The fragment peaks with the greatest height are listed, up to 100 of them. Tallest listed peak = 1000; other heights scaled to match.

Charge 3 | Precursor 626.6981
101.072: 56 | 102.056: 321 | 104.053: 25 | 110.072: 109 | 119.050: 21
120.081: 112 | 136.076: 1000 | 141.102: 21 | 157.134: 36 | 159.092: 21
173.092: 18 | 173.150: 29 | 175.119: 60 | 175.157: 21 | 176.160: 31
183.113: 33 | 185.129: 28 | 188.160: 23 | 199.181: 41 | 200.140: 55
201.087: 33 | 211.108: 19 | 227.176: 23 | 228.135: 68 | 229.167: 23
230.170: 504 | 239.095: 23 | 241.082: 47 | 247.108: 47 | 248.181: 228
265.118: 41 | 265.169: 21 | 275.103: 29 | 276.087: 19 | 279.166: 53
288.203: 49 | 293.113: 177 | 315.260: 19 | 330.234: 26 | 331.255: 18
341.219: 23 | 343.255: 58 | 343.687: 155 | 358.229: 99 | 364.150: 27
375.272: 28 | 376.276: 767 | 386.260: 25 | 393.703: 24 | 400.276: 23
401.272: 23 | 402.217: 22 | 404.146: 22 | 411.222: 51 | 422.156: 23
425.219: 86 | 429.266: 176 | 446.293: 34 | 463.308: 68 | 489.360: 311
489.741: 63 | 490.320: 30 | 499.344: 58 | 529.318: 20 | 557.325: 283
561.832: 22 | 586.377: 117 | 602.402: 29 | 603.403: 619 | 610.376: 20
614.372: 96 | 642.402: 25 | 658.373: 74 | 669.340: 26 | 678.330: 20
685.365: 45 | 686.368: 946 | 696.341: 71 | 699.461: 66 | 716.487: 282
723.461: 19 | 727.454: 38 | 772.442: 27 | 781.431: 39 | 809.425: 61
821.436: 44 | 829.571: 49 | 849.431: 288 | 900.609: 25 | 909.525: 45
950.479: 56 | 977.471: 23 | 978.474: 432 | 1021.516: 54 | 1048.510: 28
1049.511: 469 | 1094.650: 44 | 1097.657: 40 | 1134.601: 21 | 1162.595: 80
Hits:
1) [+229.1629]-QAQEYEALLNIK[+229.1629] (confident)
Elemental formula: C79[13C]8H142N18[15N]2O25
Precursor mass error: +3.2 ppm
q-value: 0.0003
Protein's organism: Homo sapiens
Observed mass: 1877.072 Da
Marked peaks: 376.276 [y1]; 489.360 [y2]; 603.403 [y3]; 716.487 [y4]; 829.571 [y5]; 900.609 [y6]; 358.229 [b1]; 429.266 [b2]; 557.325 [b3]; 686.368 [b4]; 849.431 [b5]; 978.474 [b6]; 1049.511 [b7]; 1162.595 [b8]; 586.377 [y3-NH3]; 699.461 [y4-NH3]; 669.340 [b4-NH3]; 330.234 [a1]; 401.272 [a2]; 658.373 [a4]; 821.436 [a5]; 950.479 [a6]; 1021.516 [a7]; 1134.601 [a8]; 157.134 [int. AL-CO]; 173.092 [int. EA-CO]; 185.129 [int. AL]; 199.181 [int. LL-CO]; 200.140 [int. LN-CO]; 201.087 [int. EA]; 227.176 [int. LL]; 228.135 [int. LN]; 265.118 [int. EY-CO]; 275.103 [int. EY-H2O]; 293.113 [int. EY]; 341.219 [int. LLN]; 364.150 [int. YEA]; 404.146 [int. EYE-H2O]; 422.156 [int. EYE]; 101.072 [imm. Q]; 102.056 [imm. E]; 136.076 [imm. Y]; 230.170 [whole tag]

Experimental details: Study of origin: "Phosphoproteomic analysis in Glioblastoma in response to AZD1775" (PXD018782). The sample analysed here came from Homo sapiens. Proteolytic enzyme: trypsin. Peptides were fragmented with HCD.